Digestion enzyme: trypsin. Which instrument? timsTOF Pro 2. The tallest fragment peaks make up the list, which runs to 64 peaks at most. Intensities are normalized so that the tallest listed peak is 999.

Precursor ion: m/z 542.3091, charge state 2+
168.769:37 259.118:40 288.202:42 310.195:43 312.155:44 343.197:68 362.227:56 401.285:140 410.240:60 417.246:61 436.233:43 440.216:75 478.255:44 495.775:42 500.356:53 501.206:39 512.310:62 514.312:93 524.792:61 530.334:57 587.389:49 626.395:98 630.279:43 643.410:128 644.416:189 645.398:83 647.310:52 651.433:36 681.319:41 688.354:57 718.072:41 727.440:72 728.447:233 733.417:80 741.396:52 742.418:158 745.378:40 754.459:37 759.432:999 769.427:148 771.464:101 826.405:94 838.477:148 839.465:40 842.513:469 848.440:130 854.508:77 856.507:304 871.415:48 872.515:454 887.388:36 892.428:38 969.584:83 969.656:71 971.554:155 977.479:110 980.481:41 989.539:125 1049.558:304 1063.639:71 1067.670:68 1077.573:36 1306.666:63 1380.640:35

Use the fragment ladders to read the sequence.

Precursor record: m/z 542.3091 | charge 2+ | neutral mass 1082.604 Da.

y-ion series, C-terminus onward, starting at 19.018 (water plus a proton):
y2 288.202: +269.184 = a gap (could be L/I + R, in either order)
y3 401.285: +113.083 = L/I
y4 500.356: +99.071 = V
y5 587.389: +87.033 = S
y6 644.416: +57.027 = G
y7 759.432: +115.016 = D
y8 872.515: +113.083 = L/I
y9 969.584: +97.069 = P
From the final y ion to the full peptide (MH+): 114.03 = N

From these steps alone: NPLDGSVL[gap 269.184]. Each L may be isoleucine.

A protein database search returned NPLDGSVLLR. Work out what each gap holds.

LR accounts for the 269.184 gap (calc. 269.185).
Peptide mass: 1082.608 Da (calculated).

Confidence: confident, 99%
Peaks accounted for: y2 = 288.202, y3 = 401.285, b4 = 440.216, y4 = 500.356, y5 = 587.389, y6-H2O = 626.395, y6 = 644.416, y7-NH3 = 742.418, y7 = 759.432, y8-H2O = 854.508, y8 = 872.515, y9 = 969.584